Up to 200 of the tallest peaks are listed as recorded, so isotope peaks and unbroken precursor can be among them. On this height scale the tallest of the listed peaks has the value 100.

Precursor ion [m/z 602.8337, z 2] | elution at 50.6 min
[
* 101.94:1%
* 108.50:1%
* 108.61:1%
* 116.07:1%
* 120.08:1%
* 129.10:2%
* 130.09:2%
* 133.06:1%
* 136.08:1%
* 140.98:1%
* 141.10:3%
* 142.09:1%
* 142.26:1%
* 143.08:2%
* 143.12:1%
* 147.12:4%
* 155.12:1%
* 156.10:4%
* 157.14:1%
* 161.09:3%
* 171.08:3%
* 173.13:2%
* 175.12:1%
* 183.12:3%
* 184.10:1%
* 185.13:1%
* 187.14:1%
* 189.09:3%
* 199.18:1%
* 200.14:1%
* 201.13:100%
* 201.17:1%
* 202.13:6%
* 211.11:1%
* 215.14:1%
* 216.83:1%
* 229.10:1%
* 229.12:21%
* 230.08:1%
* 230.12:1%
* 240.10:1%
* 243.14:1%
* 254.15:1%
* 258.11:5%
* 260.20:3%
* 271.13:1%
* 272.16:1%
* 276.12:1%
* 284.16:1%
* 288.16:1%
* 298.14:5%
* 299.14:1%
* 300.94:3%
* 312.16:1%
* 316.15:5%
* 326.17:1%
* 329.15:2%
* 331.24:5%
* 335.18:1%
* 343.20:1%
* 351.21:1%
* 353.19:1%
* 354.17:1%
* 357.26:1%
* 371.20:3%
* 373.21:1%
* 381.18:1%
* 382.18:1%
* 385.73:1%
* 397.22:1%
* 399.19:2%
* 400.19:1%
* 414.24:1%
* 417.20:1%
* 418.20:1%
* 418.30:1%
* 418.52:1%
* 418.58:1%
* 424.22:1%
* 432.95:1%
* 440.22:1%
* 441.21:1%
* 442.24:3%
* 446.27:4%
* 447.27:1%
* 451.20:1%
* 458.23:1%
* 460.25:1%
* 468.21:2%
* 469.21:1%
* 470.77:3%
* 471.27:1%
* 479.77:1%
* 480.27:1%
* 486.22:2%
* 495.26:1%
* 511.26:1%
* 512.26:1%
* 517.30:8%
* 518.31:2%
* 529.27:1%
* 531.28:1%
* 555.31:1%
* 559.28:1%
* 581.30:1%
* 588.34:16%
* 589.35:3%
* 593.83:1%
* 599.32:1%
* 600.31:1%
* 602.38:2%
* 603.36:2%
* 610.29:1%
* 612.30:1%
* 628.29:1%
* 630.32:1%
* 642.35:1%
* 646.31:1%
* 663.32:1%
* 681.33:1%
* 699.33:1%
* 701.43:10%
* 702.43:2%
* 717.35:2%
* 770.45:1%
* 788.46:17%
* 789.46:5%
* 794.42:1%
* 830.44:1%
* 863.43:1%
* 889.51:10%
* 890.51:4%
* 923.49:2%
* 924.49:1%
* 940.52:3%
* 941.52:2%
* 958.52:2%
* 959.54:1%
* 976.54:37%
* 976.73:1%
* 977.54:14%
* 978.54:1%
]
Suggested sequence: DISTSLAADALK
Match probability: 99%
PTMs: none | Theoretical neutral mass: 1203.6347 Da | Precursor mass error: +15.1 ppm | Share of listed intensity explained: 79% | Cleavages seen: 10 of 11 | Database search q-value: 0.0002 | Protein match: Chromosomal replication initiator protein DnaA (dnaA, A0AAW8RA95) | Location: 331-342 | Species: Carnobacterium divergens | Precursor neutral mass: 1203.653 Da
Fragment ions:
129.10: y1-H2O+
130.09: y1-NH3+
143.08: internal AA
147.12: y1+
157.14: internal LA-CO
161.09: internal ST-CO
171.08: internal ST-H2O
185.13: internal LA
189.09: internal ST
201.13: a2+
202.13: a2+ isotope
211.11: b2-H2O+
229.12: b2+
230.12: b2+ isotope
254.15: internal SLA-H2O
258.11: internal AAD
260.20: y2+
272.16: internal SLA
276.12: internal STS
288.16: a3+
298.14: b3-H2O+
299.14: b3-H2O+ isotope
316.15: b3+
329.15: internal AADA
331.24: y3+
343.20: internal SLAA
351.21: y7++
371.20: internal LAAD
373.21: internal TSLA
385.73: y8-H2O++
399.19: b4-H2O+
400.19: b4-H2O+ isotope
417.20: b4+
446.27: y4+
447.27: y4+ isotope
479.77: y10-H2O++
480.27: y10-H2O++ isotope
486.22: b5-H2O+
517.30: y5+
518.31: y5+ isotope
588.34: y6+
589.35: y6+ isotope
593.83: p-H2O++
599.32: b6-H2O+
701.43: y7+
702.43: y7+ isotope
770.45: y8-H2O+
788.46: y8+
789.46: y8+ isotope
889.51: y9+
890.51: y9+ isotope
976.54: y10+
977.54: y10+ isotope
978.54: y10+ 2nd isotope

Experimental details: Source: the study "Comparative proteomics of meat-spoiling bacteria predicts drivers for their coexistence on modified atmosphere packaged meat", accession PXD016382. Conditions of this sample: material: bacterial cells; medium: meat simulation medium; time: exponential growth phase. Enzyme used for proteolysis: trypsin. The measurements used Q Exactive HF-X as the mass spectrometer and HCD for fragmentation.